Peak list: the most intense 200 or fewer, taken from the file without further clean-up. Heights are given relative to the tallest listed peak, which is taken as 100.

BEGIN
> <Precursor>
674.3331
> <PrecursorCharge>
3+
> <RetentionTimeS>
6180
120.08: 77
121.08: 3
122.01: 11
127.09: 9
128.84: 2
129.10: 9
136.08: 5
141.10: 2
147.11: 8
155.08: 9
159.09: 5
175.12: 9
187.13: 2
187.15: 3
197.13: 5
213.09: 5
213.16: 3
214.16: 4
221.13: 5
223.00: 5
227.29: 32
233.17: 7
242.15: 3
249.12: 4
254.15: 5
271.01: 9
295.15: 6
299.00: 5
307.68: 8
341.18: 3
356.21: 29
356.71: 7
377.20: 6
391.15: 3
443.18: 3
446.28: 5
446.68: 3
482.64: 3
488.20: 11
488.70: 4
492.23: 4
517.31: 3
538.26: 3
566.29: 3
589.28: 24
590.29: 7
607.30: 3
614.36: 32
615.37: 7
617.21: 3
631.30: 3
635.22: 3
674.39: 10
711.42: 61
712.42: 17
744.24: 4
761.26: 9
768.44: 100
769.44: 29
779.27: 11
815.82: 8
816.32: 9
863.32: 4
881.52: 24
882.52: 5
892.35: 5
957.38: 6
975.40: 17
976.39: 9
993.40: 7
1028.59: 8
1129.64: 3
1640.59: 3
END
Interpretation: QLC[Methylthio]EDSGLTFIGPPASAIR
Chance of being right: 0.99
PTMs: methylthio (MMTS) blocking on C3 | Elemental formula: C87H141N23O28S2 | Theoretical neutral mass: 2019.9758 Da | Precursor mass error: +0.8 ppm | Intensity explained: 67% | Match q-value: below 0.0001 | Termini: one end was not made by the enzyme
Peak assignments:
175.12 → y1
446.28 → y4
517.31 → y5
614.36 → y6
307.68 → y6²⁺
711.42 → y7
356.21 → y7²⁺
768.44 → y8
881.52 → y9
1028.59 → y10
1129.64 → y11
242.15 → b2
391.15 → b3
635.22 → b5
779.27 → b7
892.35 → b8
993.40 → b9
617.21 → b5-H2O
761.26 → b7-H2O
975.40 → b9-H2O
214.16 → a2
127.09 → internal GP-CO
155.08 → internal GP
221.13 → internal TF-CO
249.12 → internal TF
120.08 → imm. F
121.08 → imm. F iso1
356.71 → y7²⁺ iso1
615.37 → y6 iso1
712.42 → y7 iso1
769.44 → y8 iso1
882.52 → y9 iso1

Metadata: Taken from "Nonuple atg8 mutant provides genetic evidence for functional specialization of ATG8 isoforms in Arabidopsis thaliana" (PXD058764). The sample originates from Arabidopsis thaliana. Protein digestion was performed with trypsin. Which instrument and fragmentation? Orbitrap Exploris 480 and HCD.